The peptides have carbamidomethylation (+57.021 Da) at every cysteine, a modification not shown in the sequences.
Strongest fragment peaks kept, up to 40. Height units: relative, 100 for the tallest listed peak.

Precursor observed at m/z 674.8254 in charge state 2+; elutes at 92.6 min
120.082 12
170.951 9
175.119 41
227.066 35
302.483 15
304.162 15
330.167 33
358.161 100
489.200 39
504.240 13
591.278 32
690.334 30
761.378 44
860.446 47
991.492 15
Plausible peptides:
1. (ac)-SDLMVAVSAEER: high
Calculated monoisotopic mass: 1347.6340 Da | Mass error: +1.6 ppm | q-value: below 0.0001 | Neutral mass: 1347.636 Da
Explained peaks:
y1 175.119
b2-H2O 227.066
y2 304.162
a3 330.167
b3 358.161
b4 489.200
y4 504.240
y5 591.278
y6 690.334
y7 761.378
y8 860.446
y9 991.492

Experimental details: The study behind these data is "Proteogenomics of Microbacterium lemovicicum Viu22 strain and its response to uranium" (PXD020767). The analysed material came from Microbacterium sp. LEw-1055. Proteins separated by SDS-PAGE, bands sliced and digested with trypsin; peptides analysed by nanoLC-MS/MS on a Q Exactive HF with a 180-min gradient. Sample details: strain: Viu22. Protease used: trypsin. MS/MS acquired on Q Exactive HF.